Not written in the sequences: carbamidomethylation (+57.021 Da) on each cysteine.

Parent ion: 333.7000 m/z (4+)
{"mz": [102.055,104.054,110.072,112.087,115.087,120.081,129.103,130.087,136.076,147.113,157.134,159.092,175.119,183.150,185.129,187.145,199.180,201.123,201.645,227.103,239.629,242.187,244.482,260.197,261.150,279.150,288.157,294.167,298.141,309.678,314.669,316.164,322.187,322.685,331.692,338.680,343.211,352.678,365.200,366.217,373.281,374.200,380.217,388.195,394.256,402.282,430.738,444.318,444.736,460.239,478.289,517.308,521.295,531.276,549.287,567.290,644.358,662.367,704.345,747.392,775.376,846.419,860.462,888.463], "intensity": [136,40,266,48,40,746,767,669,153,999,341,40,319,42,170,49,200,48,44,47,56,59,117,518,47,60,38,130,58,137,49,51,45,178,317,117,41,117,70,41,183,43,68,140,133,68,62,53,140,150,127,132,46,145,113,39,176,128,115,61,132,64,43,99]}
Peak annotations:
ion	m/z
y1	147.113
y1-H2O	129.103
y1-NH3	130.087
y2	260.197
a2	157.134
b6 2+	331.692
immonium H	110.072
y3	373.281
b6-H2O 2+	322.685
b6-H2O	644.358
b2	185.129
b8 2+	444.736
immonium E	102.055
HR internal	294.167
b6	662.367
b4	478.289
b8	888.463
b7 2+	380.217
y2-H2O	242.187
PEA internal	298.141
y4	444.318
y3 2+	187.145
immonium R-NH3	112.087
PE internal	227.103
b3	322.187
Hits: {"IAHRPSPEALIK": "99%"}
Monoisotopic mass: 1330.7721 Da; Error: -0.9 ppm; Share of listed intensity explained: 58%; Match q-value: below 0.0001; Source protein: RPEL repeat protein (NCU02453, V5IMH6); Position in protein: 104-115; Protein's organism: Neurospora crassa

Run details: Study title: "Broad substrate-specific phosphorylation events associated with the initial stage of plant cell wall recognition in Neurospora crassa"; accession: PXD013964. Sample species: Neurospora crassa. Recorded for this sample: strain: FGSC 2489; genotype: wild type; medium: Vogel's salts, pre-grown on 2% sucrose; treatment: D-galacturonic acid + L-rhamnose; dose: 1 mM each; time: 2 minute. Proteolysis was carried out with trypsin. The measurements were made on Q Exactive.